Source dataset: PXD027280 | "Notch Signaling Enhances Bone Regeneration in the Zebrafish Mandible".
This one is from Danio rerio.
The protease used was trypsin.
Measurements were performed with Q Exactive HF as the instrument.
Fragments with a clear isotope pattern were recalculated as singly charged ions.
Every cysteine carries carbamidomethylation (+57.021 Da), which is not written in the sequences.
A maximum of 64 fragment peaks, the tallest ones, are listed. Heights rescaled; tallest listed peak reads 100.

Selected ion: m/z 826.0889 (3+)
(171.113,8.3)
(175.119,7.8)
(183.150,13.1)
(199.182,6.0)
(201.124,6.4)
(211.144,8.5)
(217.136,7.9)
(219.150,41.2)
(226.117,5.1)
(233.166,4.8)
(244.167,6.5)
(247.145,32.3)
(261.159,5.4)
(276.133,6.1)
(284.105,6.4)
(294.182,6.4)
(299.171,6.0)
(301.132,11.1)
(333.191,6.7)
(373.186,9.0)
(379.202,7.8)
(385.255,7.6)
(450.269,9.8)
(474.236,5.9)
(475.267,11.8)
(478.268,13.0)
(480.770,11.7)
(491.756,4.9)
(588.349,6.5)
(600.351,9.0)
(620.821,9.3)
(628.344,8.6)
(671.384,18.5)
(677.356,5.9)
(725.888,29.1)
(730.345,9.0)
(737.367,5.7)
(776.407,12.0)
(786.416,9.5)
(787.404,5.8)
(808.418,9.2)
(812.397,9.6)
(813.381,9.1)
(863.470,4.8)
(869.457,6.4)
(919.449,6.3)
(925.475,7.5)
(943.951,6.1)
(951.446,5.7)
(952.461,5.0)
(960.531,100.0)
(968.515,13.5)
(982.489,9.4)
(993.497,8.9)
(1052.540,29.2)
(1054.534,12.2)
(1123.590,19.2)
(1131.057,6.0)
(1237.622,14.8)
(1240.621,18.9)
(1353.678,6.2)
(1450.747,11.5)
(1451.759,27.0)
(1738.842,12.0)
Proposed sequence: EPLGVCVGIGAWNYPFQIAAWK
Probability: 0.90
Formula: C118H170N28O29S
Matched intensity: 34%
Bonds covered: 10 of 21
Precursor neutral mass: 2475.245 Da
Residues the ladder does not order: E1-G8, A11-W12, F16-Q17, W21-K22
Annotated peaks: y2 333.191, y4 475.267, y5 588.349, y7 863.470, y8 960.531, y8^2 480.770, y9 1123.590, y10 1237.622, b8 812.397, b9 925.475, b10 982.489, b13 1353.678, b4-H2O 379.202, b5-H2O 478.268, b7-H2O 737.367, int(GIGA) 299.171, int(PFQ) 373.186, int(PFQIAA) 628.344